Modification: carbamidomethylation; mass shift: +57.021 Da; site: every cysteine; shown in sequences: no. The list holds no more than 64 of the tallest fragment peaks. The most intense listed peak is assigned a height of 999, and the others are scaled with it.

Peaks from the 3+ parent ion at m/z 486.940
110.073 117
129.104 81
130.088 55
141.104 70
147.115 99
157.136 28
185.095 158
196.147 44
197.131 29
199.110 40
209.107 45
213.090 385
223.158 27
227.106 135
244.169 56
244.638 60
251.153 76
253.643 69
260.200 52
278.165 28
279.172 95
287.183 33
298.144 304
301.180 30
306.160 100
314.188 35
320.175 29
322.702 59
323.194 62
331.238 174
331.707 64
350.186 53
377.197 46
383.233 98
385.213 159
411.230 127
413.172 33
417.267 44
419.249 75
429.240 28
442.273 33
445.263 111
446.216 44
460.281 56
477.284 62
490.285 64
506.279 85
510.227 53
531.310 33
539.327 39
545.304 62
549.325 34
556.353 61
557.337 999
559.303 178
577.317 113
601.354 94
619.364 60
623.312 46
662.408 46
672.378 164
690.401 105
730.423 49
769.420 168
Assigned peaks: 110.073 -> H immonium; 129.104 -> y1-H2O; 130.088 -> y1-NH3; 141.104 -> a2; 147.115 -> y1; 185.095 -> internal PD-CO; 199.110 -> internal PQ[Deamidated]-CO; 209.107 -> internal AH; 213.090 -> internal PD; 223.158 -> internal HL-CO; 227.106 -> internal PQ[Deamidated]; 251.153 -> internal HL; 260.200 -> y2; 279.172 -> y5++; 298.144 -> internal PQ[Deamidated]A; 306.160 -> internal PAH; 331.238 -> y3; 377.197 -> b4; 385.213 -> y7++; 411.230 -> internal PQ[Deamidated]AL; 413.172 -> internal DPQ[Deamidated]A; 442.273 -> y4-H2O; 460.281 -> y4; 490.285 -> b5; 506.279 -> internal PAHLS; 510.227 -> internal PDPQ[Deamidated]A; 549.325 -> a6; 557.337 -> y5; 559.303 -> b6-H2O; 577.317 -> b6; 619.364 -> internal PAHLSL; 623.312 -> internal PDPQ[Deamidated]AL; 662.408 -> a7; 690.401 -> b7; 769.420 -> y7
Peptide call: APAHLSLPDPQ[Deamidated]ALK - 0.99
Formula: C66H107N17O20; Share of listed intensity explained: 73%; Bonds covered: 9 of 13; From protein: Progranulin (GRN, P28799); Organism: Homo sapiens

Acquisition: The sample was sourced from Homo sapiens. The protein sample was treated with trypsin for digestion. These are HCD spectra.